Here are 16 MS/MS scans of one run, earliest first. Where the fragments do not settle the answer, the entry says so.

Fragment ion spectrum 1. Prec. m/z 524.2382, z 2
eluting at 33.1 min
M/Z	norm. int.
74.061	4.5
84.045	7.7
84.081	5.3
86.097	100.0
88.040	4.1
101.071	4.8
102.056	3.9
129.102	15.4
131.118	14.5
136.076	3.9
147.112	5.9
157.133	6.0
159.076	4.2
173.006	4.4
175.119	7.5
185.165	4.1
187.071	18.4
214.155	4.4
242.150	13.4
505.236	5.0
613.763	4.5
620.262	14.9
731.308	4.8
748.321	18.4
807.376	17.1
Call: DALQDTNDR, probability 0.95
Modifications: none; Mass error: -1.0 ppm; Cleavages seen: 5 of 8
Annotation: 175.119 [y1 +R] | 505.236 [y4 +TND] | 620.262 [y5 +D] | 748.321 [y6 +Q] | 187.071 [b2 +DA] | 88.040 [a1] | 159.076 [a2] | 214.155 [internal LQ-CO] | 242.150 [internal LQ] | 74.061 [immonium T] | 84.045 [immonium Q-NH3] | 86.097 [immonium L/I] | 101.071 [immonium Q]

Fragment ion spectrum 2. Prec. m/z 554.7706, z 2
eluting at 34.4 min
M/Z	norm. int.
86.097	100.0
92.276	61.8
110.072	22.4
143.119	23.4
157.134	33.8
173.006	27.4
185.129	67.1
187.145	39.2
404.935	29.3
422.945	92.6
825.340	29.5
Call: LAVC[Carbamidomethyl]STSNEK, probability 0.60
Annotation: 825.340 [y7] | 185.129 [b2 +LA] | 157.134 [a2] | 86.097 [immonium L/I]

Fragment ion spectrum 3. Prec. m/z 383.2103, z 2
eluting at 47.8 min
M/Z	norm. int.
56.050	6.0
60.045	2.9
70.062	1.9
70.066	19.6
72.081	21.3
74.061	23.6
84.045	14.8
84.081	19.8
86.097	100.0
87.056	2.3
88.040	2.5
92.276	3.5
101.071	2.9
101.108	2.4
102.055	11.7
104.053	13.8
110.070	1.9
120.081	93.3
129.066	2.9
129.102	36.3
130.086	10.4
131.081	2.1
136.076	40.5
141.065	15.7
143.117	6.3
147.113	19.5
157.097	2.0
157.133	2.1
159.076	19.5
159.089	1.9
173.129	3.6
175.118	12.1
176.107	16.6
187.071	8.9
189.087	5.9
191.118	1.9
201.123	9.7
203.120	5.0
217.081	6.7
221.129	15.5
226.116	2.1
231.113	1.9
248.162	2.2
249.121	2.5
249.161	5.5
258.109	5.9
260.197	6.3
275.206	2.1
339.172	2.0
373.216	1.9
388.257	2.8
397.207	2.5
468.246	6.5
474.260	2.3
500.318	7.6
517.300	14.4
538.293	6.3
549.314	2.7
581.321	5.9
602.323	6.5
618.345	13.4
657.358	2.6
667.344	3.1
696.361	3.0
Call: no peptide assigned

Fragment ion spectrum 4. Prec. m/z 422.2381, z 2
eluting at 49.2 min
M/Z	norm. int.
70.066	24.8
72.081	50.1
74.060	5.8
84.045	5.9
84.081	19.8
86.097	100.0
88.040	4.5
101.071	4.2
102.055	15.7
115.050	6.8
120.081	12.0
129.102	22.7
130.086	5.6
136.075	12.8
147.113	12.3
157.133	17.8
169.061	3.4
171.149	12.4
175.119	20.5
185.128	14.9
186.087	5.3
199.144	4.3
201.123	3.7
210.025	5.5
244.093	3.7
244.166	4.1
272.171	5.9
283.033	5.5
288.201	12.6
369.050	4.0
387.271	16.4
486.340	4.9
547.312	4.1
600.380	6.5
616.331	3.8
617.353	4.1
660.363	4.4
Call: GGENVVIR, probability 0.90
Modifications: none; Mass error: +0.7 ppm; Cleavages seen: 6 of 7; Source protein: Peptidase A1 domain-containing protein (THAPSDRAFT_41632, B8C7E4)
Annotation: 175.119 [y1 +R] | 288.201 [y2 +I] | 387.271 [y3 +V] | 486.340 [y4 +V] | 600.380 [y5 +N] | 115.050 [b2 +GG] | 244.093 [b3 +E] | 171.149 [internal VV-CO] | 199.144 [internal VV] | 72.081 [immonium V] | 84.045 [immonium E-H2O] | 86.097 [immonium L/I] | 102.055 [immonium E]

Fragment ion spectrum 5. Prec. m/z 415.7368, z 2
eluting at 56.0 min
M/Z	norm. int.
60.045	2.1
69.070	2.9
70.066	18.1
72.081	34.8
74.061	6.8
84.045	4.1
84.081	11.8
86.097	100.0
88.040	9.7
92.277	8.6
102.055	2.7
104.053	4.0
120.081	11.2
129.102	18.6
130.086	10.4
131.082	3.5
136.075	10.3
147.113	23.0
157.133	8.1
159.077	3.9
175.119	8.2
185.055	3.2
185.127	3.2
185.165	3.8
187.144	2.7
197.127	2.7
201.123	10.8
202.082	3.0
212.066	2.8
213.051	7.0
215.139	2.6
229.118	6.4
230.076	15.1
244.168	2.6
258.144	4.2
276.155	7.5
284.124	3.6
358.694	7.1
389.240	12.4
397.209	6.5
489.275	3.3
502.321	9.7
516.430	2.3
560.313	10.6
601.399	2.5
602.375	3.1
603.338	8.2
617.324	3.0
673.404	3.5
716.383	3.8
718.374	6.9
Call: DNVLIEK, probability 0.90
Modifications: none; Mass error: +5.4 ppm; Cleavages seen: 5 of 6
Annotation: 147.113 [y1 +K] | 276.155 [y2 +E] | 389.240 [y3 +I] | 502.321 [y4 +L] | 601.399 [y5 +V] | 230.076 [b2 +DN] | 129.102 [y1-H2O] | 130.086 [y1-NH3] | 258.144 [y2-H2O] | 212.066 [b2-H2O] | 213.051 [b2-NH3] | 88.040 [a1] | 202.082 [a2] | 72.081 [immonium V] | 84.045 [immonium E-H2O] | 84.081 [immonium K-NH3] | 86.097 [immonium L/I] | 102.055 [immonium E]

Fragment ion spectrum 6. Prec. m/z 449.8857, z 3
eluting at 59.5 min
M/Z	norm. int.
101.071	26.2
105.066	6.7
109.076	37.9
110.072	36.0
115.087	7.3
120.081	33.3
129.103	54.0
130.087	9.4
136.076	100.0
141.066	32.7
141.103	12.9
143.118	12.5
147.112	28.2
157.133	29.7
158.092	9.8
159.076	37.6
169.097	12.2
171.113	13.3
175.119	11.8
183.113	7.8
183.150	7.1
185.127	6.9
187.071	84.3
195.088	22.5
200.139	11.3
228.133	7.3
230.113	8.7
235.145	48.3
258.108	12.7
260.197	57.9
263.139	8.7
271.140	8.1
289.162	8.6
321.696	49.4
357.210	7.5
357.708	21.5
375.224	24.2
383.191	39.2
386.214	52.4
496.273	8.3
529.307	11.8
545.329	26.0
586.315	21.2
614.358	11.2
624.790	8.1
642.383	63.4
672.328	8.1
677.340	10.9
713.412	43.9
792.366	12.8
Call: VYVGHDYQPGGR, probability 0.90
Modifications: none; Mass error: -1.1 ppm; Cleavages seen: 7 of 11; Source protein: Metallo-beta-lactamase domain-containing protein (THAPSDRAFT_30659, B8CFH4)
Annotation: 175.119 [y1 +R] | 289.162 [y3 +GG] | 386.214 [y4 +P] | 677.340 [y6 +YQ] | 792.366 [y7 +D] | 624.790 [y11(2+)] | 263.139 [b2 +VY] | 158.092 [y1-NH3] | 235.145 [a2] | 101.071 [immonium Q] | 110.072 [immonium H] | 136.076 [immonium Y]

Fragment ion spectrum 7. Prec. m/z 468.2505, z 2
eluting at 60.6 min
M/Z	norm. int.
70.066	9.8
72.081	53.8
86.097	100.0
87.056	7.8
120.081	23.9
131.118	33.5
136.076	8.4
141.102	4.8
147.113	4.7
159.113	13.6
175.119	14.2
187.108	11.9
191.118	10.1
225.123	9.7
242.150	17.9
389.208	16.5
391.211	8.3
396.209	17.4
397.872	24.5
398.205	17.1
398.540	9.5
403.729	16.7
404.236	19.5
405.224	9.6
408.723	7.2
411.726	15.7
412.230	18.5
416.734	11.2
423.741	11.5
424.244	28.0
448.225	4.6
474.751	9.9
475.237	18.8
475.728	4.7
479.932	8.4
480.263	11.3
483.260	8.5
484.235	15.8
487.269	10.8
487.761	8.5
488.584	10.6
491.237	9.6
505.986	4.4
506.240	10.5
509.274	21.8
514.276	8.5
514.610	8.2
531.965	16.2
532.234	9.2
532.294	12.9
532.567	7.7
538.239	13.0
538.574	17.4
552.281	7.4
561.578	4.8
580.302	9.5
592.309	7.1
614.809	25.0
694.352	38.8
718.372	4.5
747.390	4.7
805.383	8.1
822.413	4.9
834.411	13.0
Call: LQNLYER, probability 0.60
Annotation: 175.119 [y1 +R] | 580.302 [y4 +LYE] | 694.352 [y5 +N] | 822.413 [y6 +Q] | 242.150 [b2 +LQ] | 805.383 [y6-NH3] | 225.123 [b2-NH3] | 86.097 [immonium L/I] | 87.056 [immonium N] | 136.076 [immonium Y]

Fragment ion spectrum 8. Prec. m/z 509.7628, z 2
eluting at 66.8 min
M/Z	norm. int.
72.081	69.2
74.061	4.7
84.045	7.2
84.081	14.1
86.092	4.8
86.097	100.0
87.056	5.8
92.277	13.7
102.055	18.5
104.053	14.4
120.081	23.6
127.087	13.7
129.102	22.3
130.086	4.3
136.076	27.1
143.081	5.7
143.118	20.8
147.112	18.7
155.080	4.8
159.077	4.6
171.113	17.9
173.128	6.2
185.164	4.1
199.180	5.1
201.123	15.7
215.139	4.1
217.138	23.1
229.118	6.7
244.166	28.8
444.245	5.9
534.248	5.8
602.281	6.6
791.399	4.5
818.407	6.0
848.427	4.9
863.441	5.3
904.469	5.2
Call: VAFVNEDPK, probability 0.75
Annotation: 147.112 [y1 +K] | 244.166 [y2 +P] | 602.281 [y5 +NED] | 848.427 [y7 +FV] | 171.113 [b2 +VA] | 129.102 [y1-H2O] | 130.086 [y1-NH3] | 143.118 [a2] | 72.081 [immonium V] | 84.045 [immonium E-H2O] | 84.081 [immonium K-NH3] | 87.056 [immonium N] | 102.055 [immonium E] | 120.081 [immonium F]

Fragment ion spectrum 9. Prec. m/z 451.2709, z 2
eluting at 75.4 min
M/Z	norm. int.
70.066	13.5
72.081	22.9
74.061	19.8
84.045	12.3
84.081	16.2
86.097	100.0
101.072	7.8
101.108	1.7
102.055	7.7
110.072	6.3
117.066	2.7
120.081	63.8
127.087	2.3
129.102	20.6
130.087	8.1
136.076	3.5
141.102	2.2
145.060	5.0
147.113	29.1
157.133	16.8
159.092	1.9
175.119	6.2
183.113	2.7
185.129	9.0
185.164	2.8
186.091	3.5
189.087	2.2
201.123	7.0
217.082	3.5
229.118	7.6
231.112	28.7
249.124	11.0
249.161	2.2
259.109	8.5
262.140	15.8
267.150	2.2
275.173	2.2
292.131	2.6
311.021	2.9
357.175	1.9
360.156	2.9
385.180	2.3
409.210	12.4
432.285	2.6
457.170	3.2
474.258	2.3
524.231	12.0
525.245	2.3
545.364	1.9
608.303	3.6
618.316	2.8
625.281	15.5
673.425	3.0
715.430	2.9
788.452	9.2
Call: LDQLSVVK, probability 0.80
Annotation: 147.113 [y1 +K] | 432.285 [y4 +SVV] | 545.364 [y5 +L] | 673.425 [y6 +Q] | 788.452 [y7 +D] | 229.118 [b2 +LD] | 357.175 [b3 +Q] | 129.102 [y1-H2O] | 130.087 [y1-NH3] | 201.123 [a2] | 72.081 [immonium V] | 84.045 [immonium Q-NH3] | 84.081 [immonium K-NH3] | 86.097 [immonium L/I] | 101.072 [immonium Q] | 101.108 [immonium K]

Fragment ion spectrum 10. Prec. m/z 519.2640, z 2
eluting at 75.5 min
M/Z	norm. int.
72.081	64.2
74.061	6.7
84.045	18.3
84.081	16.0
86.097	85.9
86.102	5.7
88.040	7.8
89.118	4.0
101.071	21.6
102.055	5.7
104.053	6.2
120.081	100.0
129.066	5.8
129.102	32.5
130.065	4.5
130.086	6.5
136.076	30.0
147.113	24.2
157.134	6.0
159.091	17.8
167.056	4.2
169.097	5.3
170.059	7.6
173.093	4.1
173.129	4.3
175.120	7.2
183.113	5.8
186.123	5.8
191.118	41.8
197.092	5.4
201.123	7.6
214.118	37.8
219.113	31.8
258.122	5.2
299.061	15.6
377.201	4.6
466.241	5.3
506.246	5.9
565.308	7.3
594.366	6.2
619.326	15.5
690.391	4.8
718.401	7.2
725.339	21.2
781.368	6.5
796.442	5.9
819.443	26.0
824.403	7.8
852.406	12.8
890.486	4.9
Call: VNVC[Carbamidomethyl]VGAYR, probability 0.90
Modifications: carbamidomethylation on C4; Mass error: +1.0 ppm; Cleavages seen: 5 of 8
Annotation: 175.120 [y1 +R] | 466.241 [y4 +GAY] | 565.308 [y5 +V] | 725.339 [y6 +C[Carbamidomethyl]] | 824.403 [y7 +V] | 214.118 [b2 +VN] | 197.092 [b2-NH3] | 186.123 [a2] | 72.081 [immonium V] | 136.076 [immonium Y]
Probable co-eluting peptide: FATVIETEK, 2+, precursor 519.28. Ions: 147.113 [y1] | 219.113 [b2] | 377.201 [y3] | 506.246 [y4] | 619.326 [y5] | 718.401 [y6] | 819.443 [y7] | 890.486 [y8]

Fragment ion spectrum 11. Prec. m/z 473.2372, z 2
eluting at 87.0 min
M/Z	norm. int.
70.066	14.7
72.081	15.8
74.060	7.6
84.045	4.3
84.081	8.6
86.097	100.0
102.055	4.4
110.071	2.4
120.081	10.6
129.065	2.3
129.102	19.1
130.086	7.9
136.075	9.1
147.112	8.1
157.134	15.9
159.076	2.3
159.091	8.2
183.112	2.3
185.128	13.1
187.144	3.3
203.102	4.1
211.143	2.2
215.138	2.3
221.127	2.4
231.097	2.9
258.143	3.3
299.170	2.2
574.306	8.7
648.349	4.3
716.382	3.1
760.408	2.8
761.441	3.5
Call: no peptide assigned

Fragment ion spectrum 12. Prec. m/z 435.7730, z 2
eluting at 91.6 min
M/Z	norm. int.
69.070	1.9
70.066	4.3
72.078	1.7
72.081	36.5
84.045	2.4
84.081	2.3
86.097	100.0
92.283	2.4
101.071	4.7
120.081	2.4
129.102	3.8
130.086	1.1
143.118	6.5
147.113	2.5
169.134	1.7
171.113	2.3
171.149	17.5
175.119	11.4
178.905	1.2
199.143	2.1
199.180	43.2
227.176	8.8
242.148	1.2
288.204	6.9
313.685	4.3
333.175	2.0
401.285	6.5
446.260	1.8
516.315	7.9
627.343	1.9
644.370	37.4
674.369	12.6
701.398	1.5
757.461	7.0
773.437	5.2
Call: unidentified

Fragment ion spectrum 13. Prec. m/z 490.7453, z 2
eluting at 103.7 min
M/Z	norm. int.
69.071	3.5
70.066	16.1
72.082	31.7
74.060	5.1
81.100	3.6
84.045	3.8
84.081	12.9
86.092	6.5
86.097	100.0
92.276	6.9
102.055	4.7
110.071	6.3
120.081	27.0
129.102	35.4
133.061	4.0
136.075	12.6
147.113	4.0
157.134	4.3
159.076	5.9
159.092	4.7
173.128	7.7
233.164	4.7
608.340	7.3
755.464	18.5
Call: no reliable match

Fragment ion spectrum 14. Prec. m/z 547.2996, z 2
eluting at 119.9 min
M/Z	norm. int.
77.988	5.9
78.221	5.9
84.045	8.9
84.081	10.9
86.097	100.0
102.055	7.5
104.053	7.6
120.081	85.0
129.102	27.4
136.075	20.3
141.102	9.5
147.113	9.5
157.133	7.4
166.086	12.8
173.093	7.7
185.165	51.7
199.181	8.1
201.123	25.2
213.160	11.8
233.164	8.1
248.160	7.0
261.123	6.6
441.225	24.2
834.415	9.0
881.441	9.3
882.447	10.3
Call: no reliable match

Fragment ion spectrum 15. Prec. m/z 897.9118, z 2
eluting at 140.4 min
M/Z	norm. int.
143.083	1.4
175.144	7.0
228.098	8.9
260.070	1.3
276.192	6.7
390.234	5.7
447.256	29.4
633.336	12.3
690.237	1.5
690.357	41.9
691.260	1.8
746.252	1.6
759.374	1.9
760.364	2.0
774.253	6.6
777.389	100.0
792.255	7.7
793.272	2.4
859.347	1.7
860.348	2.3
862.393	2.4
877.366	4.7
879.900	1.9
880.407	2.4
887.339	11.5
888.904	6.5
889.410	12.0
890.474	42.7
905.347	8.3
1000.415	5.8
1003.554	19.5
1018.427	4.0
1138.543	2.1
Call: unassigned

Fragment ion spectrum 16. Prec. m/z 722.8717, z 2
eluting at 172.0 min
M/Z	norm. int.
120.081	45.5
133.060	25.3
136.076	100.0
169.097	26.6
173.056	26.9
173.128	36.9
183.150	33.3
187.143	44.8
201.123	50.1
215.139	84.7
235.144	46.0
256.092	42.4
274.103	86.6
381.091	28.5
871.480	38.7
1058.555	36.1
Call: TVGEGSDPLQGKTR, probability 0.60
Annotation: 1058.555 [y10] | 201.123 [b2 +TV] | 173.128 [a2]

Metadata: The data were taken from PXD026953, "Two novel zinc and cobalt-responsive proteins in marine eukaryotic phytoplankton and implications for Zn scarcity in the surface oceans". The proteins were cleaved with trypsin. Acquisition instrument: Q Exactive.